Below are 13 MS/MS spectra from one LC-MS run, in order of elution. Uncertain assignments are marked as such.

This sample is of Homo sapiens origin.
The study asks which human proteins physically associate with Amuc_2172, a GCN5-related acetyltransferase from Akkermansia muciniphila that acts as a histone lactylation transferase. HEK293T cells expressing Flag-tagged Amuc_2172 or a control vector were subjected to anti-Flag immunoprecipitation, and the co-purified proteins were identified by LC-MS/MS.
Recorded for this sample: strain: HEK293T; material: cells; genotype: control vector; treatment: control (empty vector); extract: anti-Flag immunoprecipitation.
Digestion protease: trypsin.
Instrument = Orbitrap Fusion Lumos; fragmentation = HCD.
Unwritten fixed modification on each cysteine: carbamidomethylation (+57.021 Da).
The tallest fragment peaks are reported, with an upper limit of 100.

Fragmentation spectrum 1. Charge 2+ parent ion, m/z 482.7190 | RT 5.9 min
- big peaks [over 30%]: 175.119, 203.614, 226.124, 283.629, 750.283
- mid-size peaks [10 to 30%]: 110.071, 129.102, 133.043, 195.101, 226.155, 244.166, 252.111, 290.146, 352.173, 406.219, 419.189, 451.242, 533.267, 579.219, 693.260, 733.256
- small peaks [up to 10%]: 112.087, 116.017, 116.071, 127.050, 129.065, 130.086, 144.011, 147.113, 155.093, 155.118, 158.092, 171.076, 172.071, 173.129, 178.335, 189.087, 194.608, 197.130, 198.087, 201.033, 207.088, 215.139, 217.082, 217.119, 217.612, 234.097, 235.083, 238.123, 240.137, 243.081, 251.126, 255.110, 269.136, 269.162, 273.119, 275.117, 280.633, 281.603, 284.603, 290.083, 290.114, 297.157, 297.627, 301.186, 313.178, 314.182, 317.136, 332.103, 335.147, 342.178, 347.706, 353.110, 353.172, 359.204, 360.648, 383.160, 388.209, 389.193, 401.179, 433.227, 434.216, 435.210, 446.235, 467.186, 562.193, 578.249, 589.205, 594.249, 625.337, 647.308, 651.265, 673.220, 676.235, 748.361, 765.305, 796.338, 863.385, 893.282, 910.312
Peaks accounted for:
y1 +R: 175.119
y3 +PS: 359.204
y4 +S: 446.235
y5 +S: 533.267
y6 +N: 647.308
y7 +T: 748.361
y8 +D: 863.385
b2 +TD: 217.082
y1-NH3: 158.092
y3-NH3: 342.178
b6-NH3: 589.205
a2: 189.087
immonium R-NH3: 112.087
Suggested sequence: TDTNSSPSR
Assignment confidence: fairly confident

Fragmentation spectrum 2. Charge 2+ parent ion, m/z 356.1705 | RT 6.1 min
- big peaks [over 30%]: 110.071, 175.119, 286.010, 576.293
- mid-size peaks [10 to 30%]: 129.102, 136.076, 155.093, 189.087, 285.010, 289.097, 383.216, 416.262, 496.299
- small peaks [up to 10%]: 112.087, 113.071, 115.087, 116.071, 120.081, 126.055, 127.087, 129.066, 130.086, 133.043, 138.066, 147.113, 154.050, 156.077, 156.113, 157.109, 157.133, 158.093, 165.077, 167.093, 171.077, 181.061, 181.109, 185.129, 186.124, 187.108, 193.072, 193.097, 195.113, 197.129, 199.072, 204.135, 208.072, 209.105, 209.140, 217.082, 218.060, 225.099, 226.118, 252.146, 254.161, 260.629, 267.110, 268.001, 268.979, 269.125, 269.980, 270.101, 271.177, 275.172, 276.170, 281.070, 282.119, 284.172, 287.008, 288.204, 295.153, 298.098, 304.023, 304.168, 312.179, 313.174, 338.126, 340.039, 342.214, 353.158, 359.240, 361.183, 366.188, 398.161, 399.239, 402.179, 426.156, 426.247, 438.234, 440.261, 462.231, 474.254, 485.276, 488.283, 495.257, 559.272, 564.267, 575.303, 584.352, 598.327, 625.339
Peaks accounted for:
y1 +K: 147.113
y2 +G: 204.135
y3 +A: 275.172
y4 +Y: 438.234
y5 +G: 495.257
b2 +ES: 217.082
y1-H2O: 129.102
y1-NH3: 130.086
y2-H2O: 186.124
y2-NH3: 187.108
b2-H2O: 199.072
a2: 189.087
immonium Y: 136.076
Suggested sequence: ESGYAGK
Assignment confidence: fairly confident

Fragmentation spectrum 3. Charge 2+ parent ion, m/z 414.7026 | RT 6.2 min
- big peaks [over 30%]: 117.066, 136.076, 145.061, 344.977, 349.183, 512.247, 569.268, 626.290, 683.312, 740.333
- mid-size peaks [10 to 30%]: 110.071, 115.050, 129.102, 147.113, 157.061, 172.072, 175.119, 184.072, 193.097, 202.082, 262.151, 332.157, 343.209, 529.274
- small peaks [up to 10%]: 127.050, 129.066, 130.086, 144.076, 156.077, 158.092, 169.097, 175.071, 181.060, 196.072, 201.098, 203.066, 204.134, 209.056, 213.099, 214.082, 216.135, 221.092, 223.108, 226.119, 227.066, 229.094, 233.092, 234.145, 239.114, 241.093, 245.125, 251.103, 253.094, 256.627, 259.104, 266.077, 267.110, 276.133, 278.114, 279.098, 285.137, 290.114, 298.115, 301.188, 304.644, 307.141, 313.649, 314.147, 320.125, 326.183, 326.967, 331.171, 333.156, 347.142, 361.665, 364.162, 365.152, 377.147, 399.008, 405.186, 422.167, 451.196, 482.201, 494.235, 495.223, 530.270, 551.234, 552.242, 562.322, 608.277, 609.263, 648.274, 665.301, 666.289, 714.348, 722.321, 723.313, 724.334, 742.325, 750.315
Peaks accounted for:
y1 +R: 175.119
y3 +PA: 343.209
y5 +GE: 529.274
y7 +GQ: 714.348
b2 +NG: 172.072
y1-NH3: 158.092
y3-NH3: 326.183
y5-NH3: 512.247
y5-NH3 2+: 256.627
a2: 144.076
Suggested sequence: NGQGEPAR
Assignment confidence: fairly confident
Further peaks fit a co-eluting peptide: SGGGGYSSR [z=2] - b2 145.061, b3 202.082, b4 259.104, y2 262.151, y3 349.183, y5 569.268, y6 626.290, y7 683.312, y8 740.333

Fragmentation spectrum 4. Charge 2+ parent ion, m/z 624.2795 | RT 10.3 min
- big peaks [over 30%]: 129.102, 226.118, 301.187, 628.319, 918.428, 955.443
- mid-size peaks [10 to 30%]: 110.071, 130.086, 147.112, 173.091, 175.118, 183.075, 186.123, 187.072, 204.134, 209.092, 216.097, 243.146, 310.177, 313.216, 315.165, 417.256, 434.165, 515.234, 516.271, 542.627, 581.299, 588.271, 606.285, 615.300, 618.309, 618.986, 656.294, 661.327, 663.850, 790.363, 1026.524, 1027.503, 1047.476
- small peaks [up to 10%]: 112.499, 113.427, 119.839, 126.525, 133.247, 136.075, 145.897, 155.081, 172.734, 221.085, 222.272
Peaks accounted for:
y1 +K: 147.112
y2 +G: 204.134
y4 +GR: 417.256
y6 +ED: 661.327
y7 +E: 790.363
y9 +GA: 918.428
y10 +E: 1047.476
y1-H2O: 129.102
y1-NH3: 130.086
y2-H2O: 186.123
y10-H2O 2+: 515.234
b2-H2O: 183.075
a2: 173.091
Suggested sequence: EAEGAEEDGRGK
Assignment confidence: confident

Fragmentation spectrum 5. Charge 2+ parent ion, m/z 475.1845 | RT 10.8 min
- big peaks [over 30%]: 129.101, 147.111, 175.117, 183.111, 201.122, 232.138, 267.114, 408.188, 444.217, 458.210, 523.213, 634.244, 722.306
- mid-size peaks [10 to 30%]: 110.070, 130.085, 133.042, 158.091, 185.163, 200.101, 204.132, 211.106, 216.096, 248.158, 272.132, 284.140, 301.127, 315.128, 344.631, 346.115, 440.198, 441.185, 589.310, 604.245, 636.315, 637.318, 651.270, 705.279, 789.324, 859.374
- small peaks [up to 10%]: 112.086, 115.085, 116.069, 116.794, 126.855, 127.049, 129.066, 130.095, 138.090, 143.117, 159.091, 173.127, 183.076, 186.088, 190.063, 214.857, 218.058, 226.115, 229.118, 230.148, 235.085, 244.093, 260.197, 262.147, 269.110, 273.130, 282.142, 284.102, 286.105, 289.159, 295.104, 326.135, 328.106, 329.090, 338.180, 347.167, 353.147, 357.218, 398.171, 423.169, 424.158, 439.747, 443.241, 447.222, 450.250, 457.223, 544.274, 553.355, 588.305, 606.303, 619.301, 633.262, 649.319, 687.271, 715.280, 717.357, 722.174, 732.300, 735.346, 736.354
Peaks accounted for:
y1 +R: 175.117
y2 +G: 232.138
y3 +D: 347.167
y4 +P: 444.217
y5 +C: 604.245
y6 +Q: 732.300
y7 +G: 789.324
b2 +CG: 218.058
b3 +Q: 346.115
y1-NH3: 158.091
y6-NH3: 715.280
b3-H2O: 328.106
b3-NH3: 329.090
a1: 133.042
a2: 190.063
immonium R-NH3: 112.086
Suggested sequence: CGQCPDGR
Assignment confidence: confident

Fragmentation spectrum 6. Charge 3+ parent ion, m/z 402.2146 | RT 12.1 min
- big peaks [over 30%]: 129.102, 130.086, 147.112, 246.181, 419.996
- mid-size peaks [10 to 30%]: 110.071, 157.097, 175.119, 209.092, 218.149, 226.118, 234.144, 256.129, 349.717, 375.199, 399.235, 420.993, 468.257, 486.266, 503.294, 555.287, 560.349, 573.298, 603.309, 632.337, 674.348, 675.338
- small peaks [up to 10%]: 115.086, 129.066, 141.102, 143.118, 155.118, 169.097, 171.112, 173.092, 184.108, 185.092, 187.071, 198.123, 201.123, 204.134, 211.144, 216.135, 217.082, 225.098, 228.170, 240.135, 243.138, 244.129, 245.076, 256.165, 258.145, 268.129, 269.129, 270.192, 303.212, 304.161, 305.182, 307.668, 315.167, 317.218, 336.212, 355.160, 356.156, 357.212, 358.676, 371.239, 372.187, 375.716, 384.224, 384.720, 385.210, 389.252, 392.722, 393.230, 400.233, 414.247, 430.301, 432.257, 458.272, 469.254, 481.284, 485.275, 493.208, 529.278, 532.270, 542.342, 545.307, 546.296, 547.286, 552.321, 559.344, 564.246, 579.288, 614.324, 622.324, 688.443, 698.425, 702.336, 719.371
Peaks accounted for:
y1 +K: 147.112
y2 +R: 303.212
y3 +E: 432.257
y4 +A: 503.294
y5 +E: 632.337
y6 +S: 719.371
b2 +RL: 270.192
b3 +E: 399.235
b4 +S: 486.266
b5 +S: 573.298
b6 +E: 702.336
y1-H2O: 129.102
y1-NH3: 130.086
y3-H2O: 414.247
y4-H2O: 485.275
y5-H2O: 614.324
y5-H2O 2+: 307.668
b4-H2O: 468.257
b5-H2O: 555.287
a3: 371.239
a4: 458.272
a5: 545.307
a6: 674.348
Suggested sequence: RLESSEAERK
Assignment confidence: confident

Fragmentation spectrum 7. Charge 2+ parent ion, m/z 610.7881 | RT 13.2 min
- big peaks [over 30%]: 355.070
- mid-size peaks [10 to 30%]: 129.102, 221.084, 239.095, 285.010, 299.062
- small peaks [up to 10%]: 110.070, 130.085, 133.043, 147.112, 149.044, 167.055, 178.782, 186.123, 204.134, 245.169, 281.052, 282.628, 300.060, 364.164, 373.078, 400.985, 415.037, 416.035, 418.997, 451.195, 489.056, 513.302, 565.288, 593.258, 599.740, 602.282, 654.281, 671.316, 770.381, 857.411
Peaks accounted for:
y1 +K: 147.112
y2 +G: 204.134
y3 +C: 364.164
y4 +S: 451.195
b5: 671.316
b6 +V: 770.381
b7 +S: 857.411
y1-H2O: 129.102
y1-NH3: 130.085
y2-H2O: 186.123
b5-NH3: 654.281
precursor-NH3 2+: 602.282
immonium C(cam): 133.043
Suggested sequence: QRQEEVSCGK
Assignment confidence: fairly confident

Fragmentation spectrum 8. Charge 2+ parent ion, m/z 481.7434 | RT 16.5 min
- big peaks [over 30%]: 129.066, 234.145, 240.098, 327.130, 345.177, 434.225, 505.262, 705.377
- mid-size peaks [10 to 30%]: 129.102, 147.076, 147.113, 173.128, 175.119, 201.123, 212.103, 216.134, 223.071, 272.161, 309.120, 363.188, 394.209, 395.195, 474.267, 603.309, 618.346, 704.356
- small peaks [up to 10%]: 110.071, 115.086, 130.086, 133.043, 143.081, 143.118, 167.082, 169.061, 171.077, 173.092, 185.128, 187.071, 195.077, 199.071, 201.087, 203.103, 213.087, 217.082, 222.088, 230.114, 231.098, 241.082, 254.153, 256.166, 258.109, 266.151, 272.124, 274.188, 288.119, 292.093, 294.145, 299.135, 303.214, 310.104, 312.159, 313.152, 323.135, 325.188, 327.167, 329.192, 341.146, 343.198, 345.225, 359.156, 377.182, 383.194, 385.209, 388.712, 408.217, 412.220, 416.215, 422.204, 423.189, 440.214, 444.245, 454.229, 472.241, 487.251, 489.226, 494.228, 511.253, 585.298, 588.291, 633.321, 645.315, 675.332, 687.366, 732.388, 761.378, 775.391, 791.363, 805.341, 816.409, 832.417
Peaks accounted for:
y1 +K: 147.113
y2 +S: 234.145
y3 +E: 363.188
y4 +A: 434.225
y5 +A: 505.262
y6 +L: 618.346
y7 +S: 705.377
b2 +EQ: 258.109
y1-H2O: 129.102
y1-NH3: 130.086
y2-H2O: 216.134
y3-H2O: 345.177
y4-H2O: 416.215
y5-H2O: 487.251
y7-H2O: 687.366
y8-NH3: 816.409
y8-H2O 2+: 408.217
b2-H2O: 240.098
b2-NH3: 241.082
b3-H2O: 327.130
b4-H2O: 440.214
b5-H2O: 511.253
a2: 230.114
int(AA-CO): 115.086
int(AA): 143.081
int(AE-CO): 173.092
int(SL-CO): 173.128
int(LA): 185.128
int(ES-H2O): 199.071
int(AE): 201.087
int(SL): 201.123
int(ES): 217.082
int(LAA): 256.166
int(AAE): 272.124
int(SLA): 272.161
int(AES): 288.119
int(SLAA): 343.198
int(AAES): 359.156
int(LAAE): 385.209
Suggested sequence: EQSLAAESK
Assignment confidence: confident
Further peaks fit a co-eluting peptide: SACGVCPGR [z=2] - y1 175.119, y3 329.192, y4 489.226, y5 588.291, y6 645.315, y7 805.341

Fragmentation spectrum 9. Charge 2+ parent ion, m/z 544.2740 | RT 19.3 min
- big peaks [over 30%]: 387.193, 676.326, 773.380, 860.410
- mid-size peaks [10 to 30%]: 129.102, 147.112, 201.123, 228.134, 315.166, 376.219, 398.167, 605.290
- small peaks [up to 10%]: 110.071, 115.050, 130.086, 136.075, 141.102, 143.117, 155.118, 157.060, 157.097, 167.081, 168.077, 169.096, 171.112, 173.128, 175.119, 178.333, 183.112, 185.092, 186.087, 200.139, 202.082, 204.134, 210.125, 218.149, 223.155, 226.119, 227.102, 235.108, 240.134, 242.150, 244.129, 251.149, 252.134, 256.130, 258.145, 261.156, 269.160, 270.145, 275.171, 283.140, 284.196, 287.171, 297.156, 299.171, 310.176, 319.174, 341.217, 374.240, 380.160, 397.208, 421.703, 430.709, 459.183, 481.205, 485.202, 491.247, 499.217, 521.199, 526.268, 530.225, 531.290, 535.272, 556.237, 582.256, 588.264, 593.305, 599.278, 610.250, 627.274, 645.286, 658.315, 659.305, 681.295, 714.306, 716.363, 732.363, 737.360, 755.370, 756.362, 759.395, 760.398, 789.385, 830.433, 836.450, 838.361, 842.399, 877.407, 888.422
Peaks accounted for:
y1 +K: 147.112
y2 +A: 218.149
y3 +G: 275.171
y4 +T: 376.219
y5 +D: 491.247
y6 +N: 605.290
y7 +A: 676.326
y8 +P: 773.380
y8 2+: 387.193
y9 +S: 860.410
y9 2+: 430.709
b2 +GG: 115.050
b3 +L: 228.134
b4 +S: 315.166
y1-H2O: 129.102
y1-NH3: 130.086
y2-NH3: 201.123
y3-NH3: 258.145
y6-NH3: 588.264
y7-H2O: 658.315
y7-NH3: 659.305
y8-H2O: 755.370
y9-H2O: 842.399
y9-H2O 2+: 421.703
b3-H2O: 210.125
b4-H2O: 297.156
a3: 200.139
a4: 287.171
precursor-H2O 2+: 535.272
int(PA-CO): 141.102
int(GL-CO): 143.117
int(SP-CO): 157.097
int(SP-H2O): 167.081
int(PA): 169.096
int(GL): 171.112
int(SP): 185.092
int(AN): 186.087
int(SPA): 256.130
int(PAN): 283.140
int(PAND): 398.167
int(PANDT): 499.217
int(PANDTG): 556.237
Suggested sequence: GGLSPANDTGAK
Assignment confidence: confident

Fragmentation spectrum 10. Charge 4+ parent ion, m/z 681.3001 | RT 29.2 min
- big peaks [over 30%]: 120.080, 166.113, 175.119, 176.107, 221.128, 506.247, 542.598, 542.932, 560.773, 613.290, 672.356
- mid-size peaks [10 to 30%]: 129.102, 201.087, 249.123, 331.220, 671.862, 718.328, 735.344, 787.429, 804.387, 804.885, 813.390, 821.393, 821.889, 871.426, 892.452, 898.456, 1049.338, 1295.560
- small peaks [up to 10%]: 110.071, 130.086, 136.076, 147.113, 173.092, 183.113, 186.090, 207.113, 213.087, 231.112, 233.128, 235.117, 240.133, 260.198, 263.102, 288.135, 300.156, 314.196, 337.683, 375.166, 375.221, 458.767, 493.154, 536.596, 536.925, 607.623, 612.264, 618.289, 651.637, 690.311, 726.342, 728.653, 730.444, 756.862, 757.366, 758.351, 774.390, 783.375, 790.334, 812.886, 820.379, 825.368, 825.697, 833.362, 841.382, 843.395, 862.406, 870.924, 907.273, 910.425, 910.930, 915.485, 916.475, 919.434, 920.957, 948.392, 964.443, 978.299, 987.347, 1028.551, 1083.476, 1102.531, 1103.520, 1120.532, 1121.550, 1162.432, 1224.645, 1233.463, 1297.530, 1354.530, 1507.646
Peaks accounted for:
y1 +R: 175.119
y2 +R: 331.220
y2 2+: 166.113
y5 2+ +EVD: 337.683
y9: 1120.532
y9 2+: 560.773
y10 2+ +D: 618.289
y13 2+ +PHR: 813.390
y13 3+: 542.598
y15 2+ +PD: 919.434
y15 3+: 613.290
y16 3+ +D: 651.637
b2 +FT: 249.123
y2-NH3: 314.196
y7-NH3: 843.395
y9-H2O: 1102.531
y9-NH3: 1103.520
y13-H2O 2+: 804.387
y13-NH3 2+: 804.885
y15-H2O 2+: 910.425
b2-H2O: 231.112
b3-H2O: 288.135
b4-H2O: 375.166
a2: 221.128
int(DP): 213.087
int(PH): 235.117
int(FD): 263.102
int(FDDD): 493.154
int(DPHR): 506.247
int(PDPHRD): 718.328
immonium H: 110.071
immonium F: 120.080
immonium Y: 136.076
y13 3+ isotope: 542.932
y15-H2O 2+ isotope: 910.930
Suggested sequence: FTGSFDDDPDPHRDPYGEEVDRR
Assignment confidence: fairly confident

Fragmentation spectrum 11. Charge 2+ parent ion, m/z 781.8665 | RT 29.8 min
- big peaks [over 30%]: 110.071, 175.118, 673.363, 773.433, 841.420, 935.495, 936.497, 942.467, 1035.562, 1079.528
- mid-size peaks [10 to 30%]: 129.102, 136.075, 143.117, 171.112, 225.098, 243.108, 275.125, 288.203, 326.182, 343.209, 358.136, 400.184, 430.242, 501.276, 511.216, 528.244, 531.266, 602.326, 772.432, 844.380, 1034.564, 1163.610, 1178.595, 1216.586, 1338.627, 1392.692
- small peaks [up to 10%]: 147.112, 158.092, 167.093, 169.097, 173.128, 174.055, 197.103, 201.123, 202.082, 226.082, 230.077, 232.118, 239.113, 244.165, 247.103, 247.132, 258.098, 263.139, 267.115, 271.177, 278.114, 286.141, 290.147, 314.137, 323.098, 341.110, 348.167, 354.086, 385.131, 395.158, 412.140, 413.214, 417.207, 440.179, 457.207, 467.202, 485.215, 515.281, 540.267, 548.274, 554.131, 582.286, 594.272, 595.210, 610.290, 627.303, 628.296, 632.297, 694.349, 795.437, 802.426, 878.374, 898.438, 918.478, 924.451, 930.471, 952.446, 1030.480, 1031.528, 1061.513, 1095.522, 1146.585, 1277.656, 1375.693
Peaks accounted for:
y1 +R: 175.118
y7: 802.426
y9 +TQ: 1031.528
y10 +F: 1178.595
y11 +C: 1338.627
b2 +SH: 225.098
b3 +C: 385.131
y1-NH3: 158.092
a2: 197.103
immonium H: 110.071
Suggested sequence: SHCFTQAMLSQPR
Assignment confidence: fairly confident
Further peaks fit a co-eluting peptide: AVDNQVYVATASPAR [z=2] - b2 171.112, b3 286.141, y3 343.209, b4 400.184, y4 430.242, y5 501.276, b5 528.244, y6 602.326, y7 673.363, y8 772.432, y9 935.495, y10 1034.564

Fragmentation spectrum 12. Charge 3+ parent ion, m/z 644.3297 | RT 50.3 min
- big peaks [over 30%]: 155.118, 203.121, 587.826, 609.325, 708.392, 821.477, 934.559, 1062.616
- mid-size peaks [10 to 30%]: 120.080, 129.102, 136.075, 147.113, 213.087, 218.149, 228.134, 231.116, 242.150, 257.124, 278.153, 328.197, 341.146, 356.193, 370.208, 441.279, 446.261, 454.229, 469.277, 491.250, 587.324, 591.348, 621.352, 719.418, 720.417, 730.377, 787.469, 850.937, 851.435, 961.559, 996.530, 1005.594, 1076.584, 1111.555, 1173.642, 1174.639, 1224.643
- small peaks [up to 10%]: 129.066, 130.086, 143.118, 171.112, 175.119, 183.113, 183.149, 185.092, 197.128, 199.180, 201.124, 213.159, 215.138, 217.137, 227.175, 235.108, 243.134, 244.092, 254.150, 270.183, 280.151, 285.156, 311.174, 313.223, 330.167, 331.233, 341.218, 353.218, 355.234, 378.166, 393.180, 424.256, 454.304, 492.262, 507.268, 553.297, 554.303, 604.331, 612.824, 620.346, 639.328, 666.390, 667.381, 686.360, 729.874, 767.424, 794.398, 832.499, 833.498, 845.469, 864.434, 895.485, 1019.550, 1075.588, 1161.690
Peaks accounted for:
y1 +R: 175.119
y4 +SVM: 492.262
y5 +F: 639.328
y6 +K: 767.424
y7 +Q: 895.485
y8 +T: 996.530
y9 +D: 1111.555
y10 +I: 1224.643
y10 2+: 612.824
y11 2+ +F: 686.360
y12 2+ +S: 729.874
y13 2+ +E: 794.398
y14 2+ +L: 850.937
b2 +VM: 231.116
immonium F: 120.080
y12 2+ isotope: 730.377
y14 2+ isotope: 851.435
Suggested sequence: VMLESFIDTQKFSVMR
Assignment confidence: fairly confident

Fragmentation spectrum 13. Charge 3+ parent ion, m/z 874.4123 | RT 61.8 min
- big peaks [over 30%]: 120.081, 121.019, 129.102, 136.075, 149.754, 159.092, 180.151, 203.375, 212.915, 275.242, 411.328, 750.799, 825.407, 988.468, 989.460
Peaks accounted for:
y6: 825.407
y1-H2O: 129.102
immonium F: 120.081
Suggested sequence: KGDCVPAVSQSMFEFLMDRFEK
Assignment confidence: tentative